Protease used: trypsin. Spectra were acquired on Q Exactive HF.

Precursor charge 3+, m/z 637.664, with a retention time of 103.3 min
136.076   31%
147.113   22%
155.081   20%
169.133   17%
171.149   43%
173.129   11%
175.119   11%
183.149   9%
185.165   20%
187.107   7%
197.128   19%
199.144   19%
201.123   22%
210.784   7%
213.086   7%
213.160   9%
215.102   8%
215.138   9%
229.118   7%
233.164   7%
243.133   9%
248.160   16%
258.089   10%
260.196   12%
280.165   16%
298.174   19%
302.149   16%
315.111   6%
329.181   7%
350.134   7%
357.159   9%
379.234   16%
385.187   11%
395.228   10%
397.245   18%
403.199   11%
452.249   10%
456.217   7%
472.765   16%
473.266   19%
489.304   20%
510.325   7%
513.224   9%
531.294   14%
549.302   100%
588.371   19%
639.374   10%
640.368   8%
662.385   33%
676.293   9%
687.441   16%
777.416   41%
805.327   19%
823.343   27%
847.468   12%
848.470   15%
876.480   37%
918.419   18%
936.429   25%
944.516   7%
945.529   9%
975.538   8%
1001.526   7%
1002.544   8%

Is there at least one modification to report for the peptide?
None to report.

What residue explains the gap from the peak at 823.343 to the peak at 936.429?
The interval measures 113.086 and matches leucine or isoleucine (L/I), residue mass 113.084.

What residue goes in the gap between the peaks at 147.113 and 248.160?
It works out to 101.047, which fits threonine (T) (residue mass 101.048).

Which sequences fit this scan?
ETDKGYELVVDLPGFTK
How sure: firm

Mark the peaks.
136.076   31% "Imm-Y"
147.113   22% "y1"
155.081   20% "internal-PG"
169.133   17% "unassigned"
171.149   43% "internal-VV-CO"
173.129   11% "unassigned"
175.119   11% "unassigned"
183.149   9% "unassigned"
185.165   20% "internal-LV-CO"
187.107   7% "internal-VD-CO"
197.128   19% "unassigned"
199.144   19% "internal-VV"
201.123   22% "internal-DL-CO"
210.784   7% "unassigned"
213.086   7% "b2-H2O"
213.160   9% "internal-LV"
215.102   8% "internal-VD"
215.138   9% "internal-EL-CO"
229.118   7% "internal-DL"
233.164   7% "unassigned"
243.133   9% "internal-EL"
248.160   16% "y2"
258.089   10% "unassigned"
260.196   12% "unassigned"
280.165   16% "unassigned"
298.174   19% "unassigned"
302.149   16% "internal-PGF"
315.111   6% "unassigned"
329.181   7% "unassigned"
350.134   7% "internal-GYE"
357.159   9% "unassigned"
379.234   16% "unassigned"
385.187   11% "unassigned"
395.228   10% "y3"
397.245   18% "unassigned"
403.199   11% "internal-PGFT"
452.249   10% "y4"
456.217   7% "unassigned"
472.765   16% "unassigned"
473.266   19% "unassigned"
489.304   20% "unassigned"
510.325   7% "unassigned"
513.224   9% "b5-H2O"
531.294   14% "y5-H2O"
549.302   100% "y5"
588.371   19% "unassigned"
639.374   10% "unassigned"
640.368   8% "unassigned"
662.385   33% "y6"
676.293   9% "b6-H2O"
687.441   16% "unassigned"
777.416   41% "y7"
805.327   19% "b7-H2O"
823.343   27% "b7"
847.468   12% "unassigned"
848.470   15% "unassigned"
876.480   37% "y8"
918.419   18% "b8-H2O"
936.429   25% "b8"
944.516   7% "unassigned"
945.529   9% "unassigned"
975.538   8% "unassigned"
1001.526   7% "unassigned"
1002.544   8% "unassigned"

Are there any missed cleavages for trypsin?
1 found, after K4.

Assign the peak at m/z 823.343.
The peak at m/z 823.343 is b7: the first 7 residues (ETDKGYE), charge 1+.

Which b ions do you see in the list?
b7 and b8.